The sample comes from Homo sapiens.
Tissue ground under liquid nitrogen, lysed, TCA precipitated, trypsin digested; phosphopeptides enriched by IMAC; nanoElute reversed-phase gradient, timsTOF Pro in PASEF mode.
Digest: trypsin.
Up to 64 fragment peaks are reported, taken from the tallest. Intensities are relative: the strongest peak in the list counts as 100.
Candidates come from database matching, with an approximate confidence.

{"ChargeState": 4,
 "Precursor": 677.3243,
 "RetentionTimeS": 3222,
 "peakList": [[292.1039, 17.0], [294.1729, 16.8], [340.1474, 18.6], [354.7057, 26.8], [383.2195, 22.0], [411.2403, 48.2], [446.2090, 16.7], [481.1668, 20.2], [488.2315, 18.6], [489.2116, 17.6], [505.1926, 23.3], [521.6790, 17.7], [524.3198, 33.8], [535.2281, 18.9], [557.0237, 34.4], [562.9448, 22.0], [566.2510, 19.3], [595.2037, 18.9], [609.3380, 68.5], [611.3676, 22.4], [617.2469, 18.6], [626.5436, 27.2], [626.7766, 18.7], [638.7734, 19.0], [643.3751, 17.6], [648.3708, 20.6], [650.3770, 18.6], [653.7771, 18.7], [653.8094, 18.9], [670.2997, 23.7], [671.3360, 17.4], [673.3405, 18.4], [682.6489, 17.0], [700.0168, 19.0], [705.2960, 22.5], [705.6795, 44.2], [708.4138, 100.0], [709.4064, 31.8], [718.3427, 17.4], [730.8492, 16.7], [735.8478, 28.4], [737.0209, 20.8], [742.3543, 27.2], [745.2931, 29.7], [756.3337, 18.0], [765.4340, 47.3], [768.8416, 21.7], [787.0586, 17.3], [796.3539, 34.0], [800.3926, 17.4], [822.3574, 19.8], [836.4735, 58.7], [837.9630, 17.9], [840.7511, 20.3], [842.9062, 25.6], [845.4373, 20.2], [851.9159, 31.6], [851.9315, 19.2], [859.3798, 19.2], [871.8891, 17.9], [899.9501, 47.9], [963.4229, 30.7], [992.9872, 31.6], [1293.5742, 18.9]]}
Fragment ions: 411.2403 [y3 +VHR] | 611.3676 [y5 +SI] | 708.4138 [y6 +P] | 354.7057 [y6 2+] | 765.4340 [y7 +G] | 383.2195 [y7 2+] | 836.4735 [y8 +A] | 842.9062 [y15 2+] | 705.6795 [y18 3+ +MWI] | 446.2090 [b4-H2O] | 705.2960 [b6-H2O] | 505.1926 [int. PEYD] | 535.2281 [int. FQQM]
Proposed peptide: STFQQMWISKPEYDEAGPSIVHR, very likely, 90%
Modifications: none; Mass error: -8.4 ppm; Intensity explained: 29%; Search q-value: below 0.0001; Protein: Actin, gamma-enteric smooth muscle (ACTG2, P63267); Protein positions: 351-373; Termini: one end was not made by the enzyme; Order taken from the database: S1-Q5, M6-I8, S9-E15, S19-I20, V21-R23